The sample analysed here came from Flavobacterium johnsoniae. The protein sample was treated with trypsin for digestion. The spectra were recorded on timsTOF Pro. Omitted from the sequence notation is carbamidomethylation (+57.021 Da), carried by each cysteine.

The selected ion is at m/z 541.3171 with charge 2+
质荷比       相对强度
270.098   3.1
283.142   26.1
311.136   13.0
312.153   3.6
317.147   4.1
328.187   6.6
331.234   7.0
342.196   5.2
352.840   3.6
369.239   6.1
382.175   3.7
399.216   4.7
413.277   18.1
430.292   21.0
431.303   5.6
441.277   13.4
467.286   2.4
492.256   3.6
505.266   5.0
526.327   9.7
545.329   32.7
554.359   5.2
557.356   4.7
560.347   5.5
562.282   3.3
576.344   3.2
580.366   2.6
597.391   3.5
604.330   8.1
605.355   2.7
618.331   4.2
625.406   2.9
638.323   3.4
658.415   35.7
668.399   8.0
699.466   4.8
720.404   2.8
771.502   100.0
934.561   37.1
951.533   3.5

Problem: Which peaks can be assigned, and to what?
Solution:
* 283.14 = a2
* 311.14 = b2
* 328.19 = internal IDV
* 331.23 = y3
* 413.28 = y4-NH3
* 505.27 = internal YLID
* 545.33 = y5
* 658.42 = y6
* 771.50 = y7
* 934.56 = y8

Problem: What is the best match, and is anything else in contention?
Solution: {"FYLIDVIAK": "high"}

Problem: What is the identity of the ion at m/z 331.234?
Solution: The peak at m/z 331.234 is y3: the last 3 residues (IAK), charge 1+.

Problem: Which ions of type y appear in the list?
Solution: y3, y5, y6, y7 and y8.